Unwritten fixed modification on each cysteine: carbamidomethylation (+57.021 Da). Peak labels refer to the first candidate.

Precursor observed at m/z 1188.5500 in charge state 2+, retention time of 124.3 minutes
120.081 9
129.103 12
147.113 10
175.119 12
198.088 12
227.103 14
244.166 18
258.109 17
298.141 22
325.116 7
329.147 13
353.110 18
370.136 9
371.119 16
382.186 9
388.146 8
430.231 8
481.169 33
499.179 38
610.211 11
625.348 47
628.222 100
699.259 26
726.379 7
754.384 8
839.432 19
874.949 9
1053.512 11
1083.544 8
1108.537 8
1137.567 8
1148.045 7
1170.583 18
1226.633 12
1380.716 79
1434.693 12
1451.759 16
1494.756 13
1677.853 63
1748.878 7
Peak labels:
147.113	y1
244.166	y2
625.348	y5
754.384	y6
1083.544	y9
1170.583	y10
1380.716	y12
1451.759	y13
726.379	y13²⁺
1677.853	y15
839.432	y15²⁺
1748.878	y16
874.949	y16²⁺
371.119	b4
499.179	b5
628.222	b6
699.259	b7
129.103	y1-H2O
353.110	b4-H2O
481.169	b5-H2O
610.211	b6-H2O
227.103	PE internal
258.109	QE internal
298.141	EAP internal
329.147	QEA internal
382.186	PFH internal
388.146	DGSQ internal
120.081	imm(F)
Sequence: [-17.0265]-QDGSQEAPEAPLSSELEPFHPK
Est. probability: 0.99
Modifications: cyclisation to pyroglutamate on the N-terminus | Chemical formula: C104H154N26O38 | Calculated monoisotopic mass: 2375.0917 Da | Neutral mass: 2375.085 Da

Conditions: Sample organism: Homo sapiens. The sample: run type: fraction series; strain: HEK293; material: cells; dose: 250 µg peptide; fraction: 02. Protease used: trypsin. The experiment used HCD for fragmentation.